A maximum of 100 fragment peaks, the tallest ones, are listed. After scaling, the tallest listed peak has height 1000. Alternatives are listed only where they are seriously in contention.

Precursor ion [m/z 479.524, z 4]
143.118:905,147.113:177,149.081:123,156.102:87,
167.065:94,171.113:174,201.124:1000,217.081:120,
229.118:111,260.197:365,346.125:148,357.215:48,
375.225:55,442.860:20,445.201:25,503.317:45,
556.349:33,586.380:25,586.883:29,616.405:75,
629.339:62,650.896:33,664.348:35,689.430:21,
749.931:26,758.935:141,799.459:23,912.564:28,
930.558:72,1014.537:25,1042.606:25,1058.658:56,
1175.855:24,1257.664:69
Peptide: GLDISEEIKNSLLKDIK
Confidence in the match: very high
Runners-up: none
Molecular formula: C84H147N21O29 | Monoisotopic mass: 1914.0674 Da | Matched intensity: 84% | Bonds covered: 11 of 16 | Species: Plasmodium falciparum | Residues the ladder does not order: G1-L2, D3-I4, S5-E6, N10-L12
What each peak is: 201.124 -> int(IS), 143.118 -> a2, 260.197 -> y2, 147.113 -> y1, 171.113 -> b2, 346.125 -> int(SEE), 758.935 -> y13²⁺, 217.081 -> int(SE), 229.118 -> int(LD), 616.405 -> y5, 930.558 -> y8, 1058.658 -> y9, 375.225 -> y3, 357.215 -> y3-H2O, 503.317 -> y4, 650.896 -> y11²⁺, 586.883 -> y10²⁺ 13C, 749.931 -> y13-H2O²⁺, 586.380 -> y10²⁺

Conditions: Sample organism: Plasmodium falciparum 3D7. Sample details: strain: 3D7. Peptides were generated by digestion with trypsin. Fragment spectra were generated by HCD and measured on Q Exactive HF-X.